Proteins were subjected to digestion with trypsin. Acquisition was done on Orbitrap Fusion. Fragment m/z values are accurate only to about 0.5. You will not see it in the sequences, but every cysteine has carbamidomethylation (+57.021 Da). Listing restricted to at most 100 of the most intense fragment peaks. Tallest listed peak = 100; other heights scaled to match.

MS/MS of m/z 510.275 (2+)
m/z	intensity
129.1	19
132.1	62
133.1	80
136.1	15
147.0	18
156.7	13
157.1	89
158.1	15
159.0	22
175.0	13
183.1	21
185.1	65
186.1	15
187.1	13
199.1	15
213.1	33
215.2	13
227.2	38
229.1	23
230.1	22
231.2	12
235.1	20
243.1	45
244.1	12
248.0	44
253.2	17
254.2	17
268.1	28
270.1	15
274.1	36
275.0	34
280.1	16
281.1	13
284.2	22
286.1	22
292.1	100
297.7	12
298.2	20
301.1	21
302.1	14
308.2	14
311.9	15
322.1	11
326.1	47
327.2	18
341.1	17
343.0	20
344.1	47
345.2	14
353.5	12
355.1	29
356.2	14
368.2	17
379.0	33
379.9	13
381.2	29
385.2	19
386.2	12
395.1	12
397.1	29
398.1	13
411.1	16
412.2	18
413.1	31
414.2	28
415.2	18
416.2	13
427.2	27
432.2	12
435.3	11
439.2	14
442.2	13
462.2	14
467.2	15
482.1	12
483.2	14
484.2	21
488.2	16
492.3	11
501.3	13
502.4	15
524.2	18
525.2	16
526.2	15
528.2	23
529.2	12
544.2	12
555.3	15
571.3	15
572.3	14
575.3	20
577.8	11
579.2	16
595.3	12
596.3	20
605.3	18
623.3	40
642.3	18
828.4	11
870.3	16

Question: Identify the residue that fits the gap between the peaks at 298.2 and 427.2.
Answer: The separation is 129.0, consistent with glutamate (E) at residue mass 129.0.

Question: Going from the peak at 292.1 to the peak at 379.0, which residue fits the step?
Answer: The separation is 86.9, consistent with serine (S) at residue mass 87.0.

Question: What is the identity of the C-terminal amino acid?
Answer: Leucine or isoleucine, symbol L/I.

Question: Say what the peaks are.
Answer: 132.1 y1 +L | 292.1 y2 +C | 379.0 y3 +S | 492.3 y4 +L | 185.1 b2 +AL | 298.2 b3 +L | 427.2 b4 +E | 528.2 b5 +T | 274.1 y2-H2O | 575.3 y5-H2O | 280.1 b3-H2O | 623.3 b6-H2O | 157.1 a2 | 270.1 a3 | 501.3 parent-H2O^2+

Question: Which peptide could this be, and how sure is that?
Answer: {"ALLETLSCL": "99%"}

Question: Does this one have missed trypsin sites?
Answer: Zero missed sites.

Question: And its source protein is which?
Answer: Dihydropteroate synthase (Tery_0697, Q118E2), residues 293 to 301.

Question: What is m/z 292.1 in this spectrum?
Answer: The peak at m/z 292.1 is the ion y2, which here means the last 2 residues (CL), charge 1+.